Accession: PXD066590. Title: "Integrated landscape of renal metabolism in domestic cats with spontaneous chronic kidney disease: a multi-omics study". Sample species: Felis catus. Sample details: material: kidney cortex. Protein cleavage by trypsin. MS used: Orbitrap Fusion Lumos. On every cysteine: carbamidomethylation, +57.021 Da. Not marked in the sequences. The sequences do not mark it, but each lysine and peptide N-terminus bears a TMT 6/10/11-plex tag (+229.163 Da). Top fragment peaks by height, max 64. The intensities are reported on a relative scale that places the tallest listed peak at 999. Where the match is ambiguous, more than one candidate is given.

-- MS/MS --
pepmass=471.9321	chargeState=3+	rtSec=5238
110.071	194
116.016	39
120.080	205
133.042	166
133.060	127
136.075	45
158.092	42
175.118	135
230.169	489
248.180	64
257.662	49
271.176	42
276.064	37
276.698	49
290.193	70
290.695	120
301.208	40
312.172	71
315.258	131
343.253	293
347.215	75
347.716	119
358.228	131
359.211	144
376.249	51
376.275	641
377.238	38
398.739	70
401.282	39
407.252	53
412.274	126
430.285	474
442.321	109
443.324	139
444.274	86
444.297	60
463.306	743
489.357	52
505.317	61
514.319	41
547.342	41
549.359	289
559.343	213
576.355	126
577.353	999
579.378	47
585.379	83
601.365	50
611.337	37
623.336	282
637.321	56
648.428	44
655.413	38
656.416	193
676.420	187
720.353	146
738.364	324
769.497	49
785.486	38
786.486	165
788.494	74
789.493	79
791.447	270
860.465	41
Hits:
1. ISFVDCSK (99%)
Modifications: only the fixed ones | Molecular formula: C57[13C]8H106N12[15N]2O18S | Calculated monoisotopic mass: 1412.7739 Da | Error: +0.4 ppm | Protein match: Cystathionine gamma-lyase (CTH, A0ABI7Y2U1) | Residues: 132-139 | Taxon: Felis catus | Precursor neutral mass: 1412.774 Da
Interpreted peaks:
- 376.275: y1
- 463.306: y2
- 623.336: y3
- 312.172: y3++
- 738.364: y4
- 343.253: b1
- 430.285: b2
- 577.353: b3
- 676.420: b4
- 791.447: b5
- 720.353: y4-H2O
- 412.274: b2-H2O
- 559.343: b3-H2O
- 315.258: a1
- 549.359: a3
- 648.428: a4
- 276.064: int(DC)
- 120.080: imm F
- 133.042: imm C(cam)
- 230.169: tag ion